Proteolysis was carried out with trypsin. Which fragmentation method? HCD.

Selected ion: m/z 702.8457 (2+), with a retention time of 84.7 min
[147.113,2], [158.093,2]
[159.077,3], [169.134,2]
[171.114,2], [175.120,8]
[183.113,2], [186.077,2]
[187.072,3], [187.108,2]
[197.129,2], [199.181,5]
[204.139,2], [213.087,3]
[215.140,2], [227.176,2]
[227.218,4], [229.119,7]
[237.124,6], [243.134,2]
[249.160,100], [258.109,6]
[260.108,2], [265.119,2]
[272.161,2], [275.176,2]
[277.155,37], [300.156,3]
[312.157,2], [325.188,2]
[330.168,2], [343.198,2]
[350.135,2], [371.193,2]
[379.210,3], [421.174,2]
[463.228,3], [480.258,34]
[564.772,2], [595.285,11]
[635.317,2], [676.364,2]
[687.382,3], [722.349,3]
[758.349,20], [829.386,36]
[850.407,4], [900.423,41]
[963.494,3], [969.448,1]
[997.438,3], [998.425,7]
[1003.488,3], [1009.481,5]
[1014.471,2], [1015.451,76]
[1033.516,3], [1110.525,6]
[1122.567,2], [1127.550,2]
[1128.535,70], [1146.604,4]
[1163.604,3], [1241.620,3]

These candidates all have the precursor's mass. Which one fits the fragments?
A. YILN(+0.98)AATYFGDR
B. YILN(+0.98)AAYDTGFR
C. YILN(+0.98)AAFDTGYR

YILN(+0.98)AAYDTGFR, option B.

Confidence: very strong
Peak identities: y1-NH3+ (158.09), internal TG (159.08), y1+ (175.12), internal N(+0.98)A (187.07), internal IL-CO (199.18), internal IL (227.18), internal LN(+0.98) (229.12), a2+ (249.16), internal N(+0.98)AA (258.11), b2+ (277.16), internal LN(+0.98)A (300.16), internal AYD (350.14), internal LN(+0.98)AA (371.19), y3+ (379.21), internal N(+0.98)AAY (421.17), y4-NH3+ (463.23), y4+ (480.26), y10++ (564.77), y5+ (595.29), y6+ (758.35), y7+ (829.39), y8+ (900.42), y9-H2O+ (997.44), y9-NH3+ (998.43), y9+ (1015.45), y10-H2O+ (1110.53), y10+ (1128.54), y11+ (1241.62)